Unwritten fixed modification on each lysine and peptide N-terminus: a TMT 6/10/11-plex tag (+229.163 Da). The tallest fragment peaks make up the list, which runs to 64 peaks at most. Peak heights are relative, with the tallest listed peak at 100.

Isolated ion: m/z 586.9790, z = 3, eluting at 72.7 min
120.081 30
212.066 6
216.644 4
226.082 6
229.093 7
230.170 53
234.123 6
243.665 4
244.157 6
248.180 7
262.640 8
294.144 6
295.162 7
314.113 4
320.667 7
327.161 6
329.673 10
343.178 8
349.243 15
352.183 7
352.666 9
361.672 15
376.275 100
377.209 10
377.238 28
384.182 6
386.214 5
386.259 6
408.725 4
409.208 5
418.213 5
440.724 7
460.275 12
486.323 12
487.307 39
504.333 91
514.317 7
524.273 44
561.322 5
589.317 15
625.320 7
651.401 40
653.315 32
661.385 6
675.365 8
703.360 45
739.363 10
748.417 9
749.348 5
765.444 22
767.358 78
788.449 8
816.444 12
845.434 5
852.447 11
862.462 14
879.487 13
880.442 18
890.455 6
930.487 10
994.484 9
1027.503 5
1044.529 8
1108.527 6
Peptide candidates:
1. FM[Oxidation]ENINNFQK (0.99)
Modifications: oxidation on M2
Matched intensity: 78%
Backbone bonds with an ion: 9 of 9
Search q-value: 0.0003
Residues whose order the peaks leave open: none
Ions assigned: 376.275 = y1, 504.333 = y2, 651.401 = y3, 765.444 = y4, 879.487 = y5, 377.238 = b1, 524.273 = b2, 653.315 = b3, 767.358 = b4, 880.442 = b5, 994.484 = b6, 1108.527 = b7, 486.323 = y2-H2O, 487.307 = y2-NH3, 244.157 = y2-NH3(2+), 748.417 = y4-NH3, 862.462 = y5-NH3, 460.275 = b2-CH4SO, 589.317 = b3-CH4SO, 703.360 = b4-CH4SO, 749.348 = b4-H2O, 816.444 = b5-CH4SO, 930.487 = b6-CH4SO, 1044.529 = b7-CH4SO, 349.243 = a1, 625.320 = a3, 739.363 = a4, 852.447 = a5, 229.093 = int(NN), 120.081 = imm. F, 230.170 = intact tag

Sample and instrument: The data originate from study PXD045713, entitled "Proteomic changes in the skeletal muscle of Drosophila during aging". The material is from Drosophila melanogaster. The enzyme used for digestion was trypsin. MS instrument: Orbitrap Fusion | fragmentation: HCD.